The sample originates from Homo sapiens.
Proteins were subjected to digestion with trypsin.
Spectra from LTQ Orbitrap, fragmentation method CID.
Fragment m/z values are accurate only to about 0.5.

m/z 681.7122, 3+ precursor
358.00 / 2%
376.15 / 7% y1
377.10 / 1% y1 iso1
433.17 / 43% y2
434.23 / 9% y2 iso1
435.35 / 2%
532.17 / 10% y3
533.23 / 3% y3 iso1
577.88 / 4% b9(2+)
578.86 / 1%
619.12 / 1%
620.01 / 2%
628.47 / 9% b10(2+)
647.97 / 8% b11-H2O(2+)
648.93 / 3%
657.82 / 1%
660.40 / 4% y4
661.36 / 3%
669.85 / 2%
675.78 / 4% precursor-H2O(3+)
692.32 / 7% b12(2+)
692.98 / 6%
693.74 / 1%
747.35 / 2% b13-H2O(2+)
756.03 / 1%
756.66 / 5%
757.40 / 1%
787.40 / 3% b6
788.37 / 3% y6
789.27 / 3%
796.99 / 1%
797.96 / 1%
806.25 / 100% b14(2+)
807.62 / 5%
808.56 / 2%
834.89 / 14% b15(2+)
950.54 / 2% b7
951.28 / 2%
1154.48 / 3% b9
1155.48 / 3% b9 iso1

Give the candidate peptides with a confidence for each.
[TMT6plex]-VSANSVYGFTGAQVGK[TMT6plex]
ID confidence: high
Competing matches: none found

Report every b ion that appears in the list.
b6, b7, b9, b10, b12, b14 and b15.

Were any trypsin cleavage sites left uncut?
No missed sites.